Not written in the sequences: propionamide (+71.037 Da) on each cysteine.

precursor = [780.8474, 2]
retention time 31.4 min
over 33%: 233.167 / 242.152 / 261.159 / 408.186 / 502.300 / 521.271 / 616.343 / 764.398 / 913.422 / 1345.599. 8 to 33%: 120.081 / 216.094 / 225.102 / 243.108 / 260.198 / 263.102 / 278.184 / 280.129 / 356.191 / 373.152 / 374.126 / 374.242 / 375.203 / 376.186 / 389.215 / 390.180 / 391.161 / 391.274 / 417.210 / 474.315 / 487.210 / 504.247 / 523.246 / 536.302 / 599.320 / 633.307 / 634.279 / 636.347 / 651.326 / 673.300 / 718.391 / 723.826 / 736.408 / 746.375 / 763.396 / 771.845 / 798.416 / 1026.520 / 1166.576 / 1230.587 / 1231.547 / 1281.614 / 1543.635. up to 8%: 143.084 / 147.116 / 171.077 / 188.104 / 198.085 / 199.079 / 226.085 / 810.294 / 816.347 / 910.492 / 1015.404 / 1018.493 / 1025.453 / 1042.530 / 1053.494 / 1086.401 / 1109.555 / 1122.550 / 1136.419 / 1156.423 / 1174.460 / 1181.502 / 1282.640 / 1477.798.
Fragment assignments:
- 260.198: y2 +LK
- 536.302: y4 +EF
- 651.326: y5 +D
- 798.416: y6 +F
- 913.422: y7 +D
- 1026.520: y8 +L
- 1230.587: y10 +GM[+15.9949]
- 1345.599: y11 +D
- 673.300: y11^2+
- 723.826: y12^2+ +T
- 216.094: b2 +NT
- 1109.555: y9-CH4SO
- 1166.576: y10-CH4SO
- 198.085: b2-H2O
- 1136.419: b10-H2O
- 188.104: a2
- 771.845: parent-H2O^2+
- 120.081: F immonium
Proposed peptide: NTDGM[+15.9949]LDFDEFLK
Estimated confidence: 0.99
Alternative assignments: -
Precursor mass error: -0.7 ppm | Explained intensity: 20% | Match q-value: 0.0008 | Protein: Troponin C, skeletal muscle (tnnc2.2, A0A8C4NRD4) | Species: Dicentrarchus labrax

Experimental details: Derived from Dicentrarchus labrax. Sample conditions: run type: pooled QC. Protein digestion was performed with trypsin. Measurements were performed with TripleTOF 5600 as the instrument.